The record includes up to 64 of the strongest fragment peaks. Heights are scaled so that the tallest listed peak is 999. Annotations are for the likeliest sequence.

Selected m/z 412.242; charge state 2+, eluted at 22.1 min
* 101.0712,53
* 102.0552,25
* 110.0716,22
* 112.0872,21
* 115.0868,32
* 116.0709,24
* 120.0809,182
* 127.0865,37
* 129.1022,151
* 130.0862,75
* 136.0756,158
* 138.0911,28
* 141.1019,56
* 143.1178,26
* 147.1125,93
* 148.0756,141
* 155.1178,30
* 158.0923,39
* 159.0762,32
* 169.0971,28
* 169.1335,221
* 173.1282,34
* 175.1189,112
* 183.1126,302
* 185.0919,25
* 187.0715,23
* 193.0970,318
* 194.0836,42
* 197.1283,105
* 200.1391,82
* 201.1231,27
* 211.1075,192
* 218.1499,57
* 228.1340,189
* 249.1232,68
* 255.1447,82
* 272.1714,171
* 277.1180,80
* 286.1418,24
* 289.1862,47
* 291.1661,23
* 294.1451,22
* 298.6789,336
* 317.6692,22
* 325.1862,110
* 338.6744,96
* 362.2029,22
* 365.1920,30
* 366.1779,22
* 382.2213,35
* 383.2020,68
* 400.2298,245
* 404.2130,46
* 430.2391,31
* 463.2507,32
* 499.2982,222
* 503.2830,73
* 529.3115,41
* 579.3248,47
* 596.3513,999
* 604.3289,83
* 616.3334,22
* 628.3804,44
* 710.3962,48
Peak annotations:
y1 175.1189
y2 272.1714
y3 400.2298
y4 499.2982
y5 596.3513
y5^2 298.6789
y6 710.3962
b2 228.1340
b3 325.1862
y1-NH3 158.0923
y2-NH3 255.1447
y3-H2O 382.2213
y3-NH3 383.2020
y5-NH3 579.3248
b2-NH3 211.1075
a2 200.1391
PV-CO internal 169.1335
PV internal 197.1283
imm. Q 101.0712
imm. R-NH3 112.0872
Call: LNPVQPR
Chance of being right: 99%
PTMs: none; Backbone bonds with an ion: 6 of 6; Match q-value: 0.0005; From protein: Phosphoglycerate kinase (D9Q98_003661, A0A9D4TT17); Protein positions: 141-147; Taxon: Chlorella vulgaris; Precursor neutral mass: 822.469 Da; Order not fixed by the main ion series: none

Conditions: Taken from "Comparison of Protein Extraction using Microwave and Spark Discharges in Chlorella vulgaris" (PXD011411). Sample: Chlorella vulgaris. Enzyme used for proteolysis: trypsin. The measurements used Q Exactive as the mass spectrometer and HCD for fragmentation.